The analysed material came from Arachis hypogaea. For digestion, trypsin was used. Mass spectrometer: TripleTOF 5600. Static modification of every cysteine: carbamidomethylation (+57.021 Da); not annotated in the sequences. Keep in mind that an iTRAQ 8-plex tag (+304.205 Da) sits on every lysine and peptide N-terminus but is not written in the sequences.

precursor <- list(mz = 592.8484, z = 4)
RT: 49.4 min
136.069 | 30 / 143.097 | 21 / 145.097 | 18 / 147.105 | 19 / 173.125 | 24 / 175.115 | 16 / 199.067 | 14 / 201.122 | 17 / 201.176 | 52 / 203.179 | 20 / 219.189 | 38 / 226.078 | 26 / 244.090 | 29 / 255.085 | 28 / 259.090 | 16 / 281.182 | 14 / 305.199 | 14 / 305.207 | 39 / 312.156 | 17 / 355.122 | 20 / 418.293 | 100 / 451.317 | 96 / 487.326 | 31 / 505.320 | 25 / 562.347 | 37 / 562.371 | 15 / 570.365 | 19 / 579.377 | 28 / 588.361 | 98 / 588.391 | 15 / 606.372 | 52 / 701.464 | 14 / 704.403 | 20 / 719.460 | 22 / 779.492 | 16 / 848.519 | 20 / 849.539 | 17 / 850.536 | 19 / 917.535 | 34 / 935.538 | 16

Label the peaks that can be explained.
SL internal (201.122) | b1 (418.293) | y1 (451.317) | b2-18 (487.326) | b2 (505.320) | y2-17 (562.347) | y2 (579.377) | b3-18 (588.361) | b3 (606.372) | b4 (719.460) | y4 (779.492) | b5 (848.519) | y5 (850.536) | b6-18 (917.535) | b6 (935.538)

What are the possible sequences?
LSTIESLQNEVASLQK
Match confidence: very high, 99%